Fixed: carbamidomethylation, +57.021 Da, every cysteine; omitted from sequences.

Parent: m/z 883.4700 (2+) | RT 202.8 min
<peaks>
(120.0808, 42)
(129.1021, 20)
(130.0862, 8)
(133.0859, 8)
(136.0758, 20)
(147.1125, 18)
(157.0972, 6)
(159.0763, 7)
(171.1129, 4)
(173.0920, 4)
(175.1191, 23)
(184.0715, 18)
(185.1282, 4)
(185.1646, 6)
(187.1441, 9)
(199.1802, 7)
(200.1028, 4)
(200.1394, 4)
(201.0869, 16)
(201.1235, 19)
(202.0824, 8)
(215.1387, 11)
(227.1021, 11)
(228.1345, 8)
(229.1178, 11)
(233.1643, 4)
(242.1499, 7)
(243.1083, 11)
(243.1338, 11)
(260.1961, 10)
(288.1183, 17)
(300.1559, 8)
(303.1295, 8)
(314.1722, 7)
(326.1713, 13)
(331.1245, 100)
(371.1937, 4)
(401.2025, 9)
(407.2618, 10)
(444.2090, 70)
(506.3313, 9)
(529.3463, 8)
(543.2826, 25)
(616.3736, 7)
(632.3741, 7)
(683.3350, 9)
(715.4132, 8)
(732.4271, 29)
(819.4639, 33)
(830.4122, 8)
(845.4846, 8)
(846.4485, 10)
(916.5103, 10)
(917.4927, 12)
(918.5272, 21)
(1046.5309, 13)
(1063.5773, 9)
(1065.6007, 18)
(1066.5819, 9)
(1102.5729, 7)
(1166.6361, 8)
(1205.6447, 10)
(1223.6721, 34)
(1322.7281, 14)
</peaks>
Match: (carb)-SAELVGTFVSPEVFLK 99%
PTMs: carbamylation on the N-terminus
Intensity explained: 72%
From protein: Dynein axonemal assembly factor 5 (DNAAF5, Q86Y56)
Protein positions: 423-438
Organism: Homo sapiens
Measured neutral mass: 1764.925 Da
Stretches of unproven order: S1-A2, P11-E12
Labelled peaks: 120.0808 imm F; 129.1021 y1-H2O; 130.0862 y1-NH3; 147.1125 y1; 157.0972 VG internal; 159.0763 GT internal; 173.0920 AE-CO internal; 184.0715 b2-H2O; 201.0869 AE internal; 201.1235 EV-CO internal; 202.0824 b2; 215.1387 EL-CO internal; 227.1021 PE internal; 229.1178 EV internal; 243.1338 EL internal; 260.1961 y2; 303.1295 a3; 314.1722 AEL internal; 326.1713 PEV internal; 331.1245 b3; 407.2618 y3; 444.2090 b4; 506.3313 y4; 543.2826 b5; 683.3350 b7-H2O; 715.4132 y6-NH3; 732.4271 y6; 819.4639 y7; 830.4122 b8-H2O; 918.5272 y8; 1065.6007 y9; 1166.6361 y10; 1205.6447 y11-H2O; 1223.6721 y11; 1322.7281 y12

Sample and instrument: Organism: Homo sapiens. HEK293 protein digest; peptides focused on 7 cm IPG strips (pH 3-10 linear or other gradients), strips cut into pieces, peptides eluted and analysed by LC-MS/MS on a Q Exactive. Experimental condition: run type: fraction series; strain: HEK293; material: cells; dose: 250 µg peptide; fraction: 01. Protease used: trypsin. Note that fragmentation was by HCD.